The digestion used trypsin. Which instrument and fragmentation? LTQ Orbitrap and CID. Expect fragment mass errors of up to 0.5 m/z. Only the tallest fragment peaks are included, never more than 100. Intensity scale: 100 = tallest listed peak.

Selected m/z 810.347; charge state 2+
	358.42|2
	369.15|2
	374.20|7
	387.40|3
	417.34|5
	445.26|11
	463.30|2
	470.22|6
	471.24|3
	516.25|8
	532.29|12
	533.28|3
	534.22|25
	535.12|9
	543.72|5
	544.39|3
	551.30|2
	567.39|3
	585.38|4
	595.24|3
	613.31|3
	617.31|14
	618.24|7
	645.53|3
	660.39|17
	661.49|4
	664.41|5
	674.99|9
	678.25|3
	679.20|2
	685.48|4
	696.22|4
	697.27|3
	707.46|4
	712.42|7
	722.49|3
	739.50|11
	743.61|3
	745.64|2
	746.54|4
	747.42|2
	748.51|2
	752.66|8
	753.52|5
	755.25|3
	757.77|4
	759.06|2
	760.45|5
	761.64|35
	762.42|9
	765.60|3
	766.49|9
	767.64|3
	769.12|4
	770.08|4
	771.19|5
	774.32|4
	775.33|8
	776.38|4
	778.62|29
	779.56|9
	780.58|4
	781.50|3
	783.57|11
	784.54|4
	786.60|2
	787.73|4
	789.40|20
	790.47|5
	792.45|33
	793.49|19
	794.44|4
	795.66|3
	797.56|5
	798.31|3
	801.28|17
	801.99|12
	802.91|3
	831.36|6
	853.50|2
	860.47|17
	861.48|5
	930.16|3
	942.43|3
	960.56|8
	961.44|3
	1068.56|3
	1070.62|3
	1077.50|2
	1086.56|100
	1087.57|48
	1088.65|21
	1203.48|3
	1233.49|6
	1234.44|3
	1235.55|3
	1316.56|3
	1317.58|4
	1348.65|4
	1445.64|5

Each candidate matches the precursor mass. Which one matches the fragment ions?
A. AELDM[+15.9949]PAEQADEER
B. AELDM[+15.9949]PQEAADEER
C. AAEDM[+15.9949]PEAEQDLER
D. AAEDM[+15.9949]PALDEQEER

C, namely AAEDM[+15.9949]PEAEQDLER. A count of matched b and y ions gives 3 for A, 4 for B, 21 for C and 12 for D.

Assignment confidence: very strong
Ion assignments: y3 = 417.34 | y4 = 532.29 | y5 = 660.39 | y6 = 789.40 | y7 = 860.47 | y9 = 1086.56 | y10 = 1233.49 | y10(2+) = 617.31 | y11 = 1348.65 | y11(2+) = 674.99 | y12(2+) = 739.50 | b5 = 534.22 | b7 = 760.45 | b8 = 831.36 | b9 = 960.56 | b11 = 1203.48 | b12 = 1316.56 | b13 = 1445.64 | y9-18 = 1068.56 | b4-18 = 369.15 | b5-18 = 516.25 | b6-18 = 613.31 | b9-18 = 942.43 | parent-18(2+) = 801.28 | y4+i = 533.28 | b5+i = 535.12 | y5+i = 661.49 | y6+i = 790.47 | y7+i = 861.48 | b9+i = 961.44 | y9+i = 1087.57 | y10+i = 1234.44